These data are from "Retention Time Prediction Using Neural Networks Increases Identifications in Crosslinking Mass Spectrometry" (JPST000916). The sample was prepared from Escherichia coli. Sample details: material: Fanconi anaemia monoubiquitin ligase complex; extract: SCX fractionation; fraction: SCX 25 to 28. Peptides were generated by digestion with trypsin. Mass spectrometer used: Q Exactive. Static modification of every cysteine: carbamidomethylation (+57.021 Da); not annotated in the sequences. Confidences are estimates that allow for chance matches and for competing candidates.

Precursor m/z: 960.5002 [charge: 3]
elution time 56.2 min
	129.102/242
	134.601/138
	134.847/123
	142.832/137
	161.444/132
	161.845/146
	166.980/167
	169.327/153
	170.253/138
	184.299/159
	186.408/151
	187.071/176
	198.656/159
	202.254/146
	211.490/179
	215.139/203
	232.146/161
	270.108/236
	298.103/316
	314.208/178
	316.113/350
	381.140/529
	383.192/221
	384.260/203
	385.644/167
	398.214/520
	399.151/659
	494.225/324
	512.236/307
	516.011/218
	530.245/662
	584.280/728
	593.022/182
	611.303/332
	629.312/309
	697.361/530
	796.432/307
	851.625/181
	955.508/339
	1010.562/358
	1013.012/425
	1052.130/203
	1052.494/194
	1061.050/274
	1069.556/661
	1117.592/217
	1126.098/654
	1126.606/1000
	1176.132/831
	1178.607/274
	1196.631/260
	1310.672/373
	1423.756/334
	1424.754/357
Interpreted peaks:
m/z 398.214: y3
m/z 584.280: y5
m/z 697.361: y6
m/z 796.432: y7
m/z 1010.562: y9
m/z 1196.631: y11
m/z 1310.672: y12
m/z 1423.756: y13
m/z 955.508: y18(2+)
m/z 1013.012: y19(2+)
m/z 1069.556: y20(2+)
m/z 1126.098: y21(2+)
m/z 187.071: b2
m/z 316.113: b3
m/z 530.245: b5
m/z 629.312: b6
m/z 129.102: y1-H2O
m/z 1178.607: y11-H2O
m/z 1061.050: y20-NH3(2+)
m/z 1117.592: y21-NH3(2+)
m/z 298.103: b3-H2O
m/z 399.151: b4-H2O
m/z 512.236: b5-H2O
m/z 611.303: b6-H2O
m/z 215.139: int TL
m/z 314.208: int TLV
m/z 1126.606: y21(2+) iso1
m/z 1424.754: y13 iso1
Peptide: EGETLVLLDGTEAKLNADTLVIADHNK
Posterior probability: 0.99
Mods: none
Share of listed intensity explained: 67%
From protein: Phenylalanine--tRNA ligase beta subunit (pheT, Q8XE32)
Organism: Escherichia coli
Observed mass: 2878.479 Da
Residues the ladder does not order: E1-G2, T4-L5, G10-K14, A17-D18, T19-L20, A23-D24, H25-K27